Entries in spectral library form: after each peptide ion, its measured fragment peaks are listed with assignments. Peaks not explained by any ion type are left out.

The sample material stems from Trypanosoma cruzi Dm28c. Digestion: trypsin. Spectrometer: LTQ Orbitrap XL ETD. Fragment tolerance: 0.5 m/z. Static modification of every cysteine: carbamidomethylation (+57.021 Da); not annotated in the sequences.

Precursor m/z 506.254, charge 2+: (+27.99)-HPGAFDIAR
165.98;11%(b1) 175.06;4%(y1) 235.07;7%(a2) 320.20;4%(b3) 359.23;19%(y3) 360.20;5%(y3 13C) 391.21;6%(b4) 423.88;100%(y8²⁺) 474.31;9%(y4) 621.34;11%(y5)
653.23;9%(b6) 692.43;10%(y6) 693.35;4%(y6 13C) 749.37;20%(y7) 750.41;6%(y7 13C) 846.45;34%(y8) 847.45;15%(y8 13C)
Chance of being right: 0.90